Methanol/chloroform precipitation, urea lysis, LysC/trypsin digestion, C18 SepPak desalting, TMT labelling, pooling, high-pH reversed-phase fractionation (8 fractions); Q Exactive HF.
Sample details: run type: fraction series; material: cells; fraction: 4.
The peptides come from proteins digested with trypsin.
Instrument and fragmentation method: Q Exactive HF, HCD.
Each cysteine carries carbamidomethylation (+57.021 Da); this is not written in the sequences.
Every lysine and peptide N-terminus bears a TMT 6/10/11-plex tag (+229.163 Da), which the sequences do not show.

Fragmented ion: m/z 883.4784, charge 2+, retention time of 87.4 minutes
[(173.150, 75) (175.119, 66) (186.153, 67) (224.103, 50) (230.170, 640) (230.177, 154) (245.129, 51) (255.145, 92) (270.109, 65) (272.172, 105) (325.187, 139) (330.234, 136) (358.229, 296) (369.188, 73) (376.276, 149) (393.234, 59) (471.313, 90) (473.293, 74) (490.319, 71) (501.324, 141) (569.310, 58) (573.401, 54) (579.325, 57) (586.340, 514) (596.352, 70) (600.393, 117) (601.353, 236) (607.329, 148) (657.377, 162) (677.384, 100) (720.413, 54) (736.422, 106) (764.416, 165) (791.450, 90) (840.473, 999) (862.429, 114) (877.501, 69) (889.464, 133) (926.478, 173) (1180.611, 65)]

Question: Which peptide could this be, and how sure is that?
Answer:
1) QIDAPGDPFPLNPR | confident

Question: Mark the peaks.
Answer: 175.119: y1, 230.170: tag ion, 245.129: internal PF, 255.145: y2-NH3, 270.109: internal PGD, 272.172: y2, 325.187: internal PLN, 330.234: a1, 358.229: b1, 369.188: y3-NH3, 471.313: b2, 569.310: b3-NH3, 579.325: y5-NH3, 586.340: b3, 596.352: y5, 657.377: b4, 736.422: b5-H2O, 840.473: y7, 926.478: b7, 1180.611: y11

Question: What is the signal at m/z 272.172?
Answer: m/z 272.172 = y2; the last 2 residues (PR), charge 1+.